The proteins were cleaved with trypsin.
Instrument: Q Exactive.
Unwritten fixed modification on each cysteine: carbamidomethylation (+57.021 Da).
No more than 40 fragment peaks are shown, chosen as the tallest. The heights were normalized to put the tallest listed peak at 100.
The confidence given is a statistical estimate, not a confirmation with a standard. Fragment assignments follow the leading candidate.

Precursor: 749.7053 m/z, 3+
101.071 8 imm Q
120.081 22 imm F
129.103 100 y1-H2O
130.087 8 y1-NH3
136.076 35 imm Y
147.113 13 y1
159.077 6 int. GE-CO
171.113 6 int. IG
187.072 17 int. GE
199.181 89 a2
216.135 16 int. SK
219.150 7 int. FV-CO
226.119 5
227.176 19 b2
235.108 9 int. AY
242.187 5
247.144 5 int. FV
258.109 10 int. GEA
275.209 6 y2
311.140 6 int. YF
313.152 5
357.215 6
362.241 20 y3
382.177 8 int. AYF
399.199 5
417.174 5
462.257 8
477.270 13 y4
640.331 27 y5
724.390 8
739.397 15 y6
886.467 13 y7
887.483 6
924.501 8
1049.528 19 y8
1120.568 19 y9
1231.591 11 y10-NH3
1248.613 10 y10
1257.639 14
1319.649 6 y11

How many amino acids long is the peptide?
The peptide is 20 residues long.

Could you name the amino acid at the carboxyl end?
Lysine [K].

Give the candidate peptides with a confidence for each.
IIGEATDNNAQAYFVYDSKK [99%]

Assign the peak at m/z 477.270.
Ion: y4. m/z: 477.270. Corresponds to the last 4 residues (DSKK), charge 1+.

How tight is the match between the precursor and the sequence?
Computed m/z 749.7025, giving +3.8 ppm error.